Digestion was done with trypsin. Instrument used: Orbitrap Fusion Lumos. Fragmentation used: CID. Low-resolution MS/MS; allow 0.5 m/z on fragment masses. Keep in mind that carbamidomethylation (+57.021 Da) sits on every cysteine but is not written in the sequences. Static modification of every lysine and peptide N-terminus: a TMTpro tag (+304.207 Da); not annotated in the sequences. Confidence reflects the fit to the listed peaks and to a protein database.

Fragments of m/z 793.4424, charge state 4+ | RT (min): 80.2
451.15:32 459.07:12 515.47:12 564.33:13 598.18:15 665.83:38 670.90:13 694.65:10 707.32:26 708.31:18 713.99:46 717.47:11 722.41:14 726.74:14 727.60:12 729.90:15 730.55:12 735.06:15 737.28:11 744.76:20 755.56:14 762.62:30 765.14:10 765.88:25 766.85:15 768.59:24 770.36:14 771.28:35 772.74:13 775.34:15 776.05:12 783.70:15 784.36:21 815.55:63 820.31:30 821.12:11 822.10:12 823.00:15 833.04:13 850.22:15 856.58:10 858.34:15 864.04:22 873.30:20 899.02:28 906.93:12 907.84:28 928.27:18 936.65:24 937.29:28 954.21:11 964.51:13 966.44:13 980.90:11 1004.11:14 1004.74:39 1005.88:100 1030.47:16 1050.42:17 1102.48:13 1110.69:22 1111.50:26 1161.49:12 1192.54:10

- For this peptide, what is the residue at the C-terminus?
  Lysine, written K.

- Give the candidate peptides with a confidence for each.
  SVSELPIMHQDWLNGKEFK (99%)

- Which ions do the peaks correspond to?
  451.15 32 y1
459.07 12 n/a
515.47 12 n/a
564.33 13 n/a
598.18 15 y2
665.83 38 y6 2+
670.90 13 n/a
694.65 10 n/a
707.32 26 b4
708.31 18 n/a
713.99 46 b10 2+
717.47 11 n/a
722.41 14 n/a
726.74 14 n/a
727.60 12 n/a
729.90 15 n/a
730.55 12 n/a
735.06 15 n/a
737.28 11 n/a
744.76 20 n/a
755.56 14 n/a
762.62 30 n/a
765.14 10 n/a
765.88 25 n/a
766.85 15 n/a
768.59 24 n/a
770.36 14 n/a
771.28 35 b11 2+
772.74 13 n/a
775.34 15 n/a
776.05 12 n/a
783.70 15 n/a
784.36 21 n/a
815.55 63 b16 3+ or y8 2+
820.31 30 b5
821.12 11 b5 isotope
822.10 12 n/a
823.00 15 n/a
833.04 13 n/a
850.22 15 n/a
856.58 10 n/a
858.34 15 n/a
864.04 22 n/a
873.30 20 n/a
899.02 28 n/a
906.93 12 n/a
907.84 28 n/a
928.27 18 n/a
936.65 24 n/a
937.29 28 n/a
954.21 11 n/a
964.51 13 n/a
966.44 13 n/a
980.90 11 n/a
1004.11 14 n/a
1004.74 39 n/a
1005.88 100 y11 2+
1030.47 16 b7
1050.42 17 n/a
1102.48 13 n/a
1110.69 22 n/a
1111.50 26 n/a
1161.49 12 b8
1192.54 10 n/a

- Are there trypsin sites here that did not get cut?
  Missed cleavages: 1; C-terminal to K16.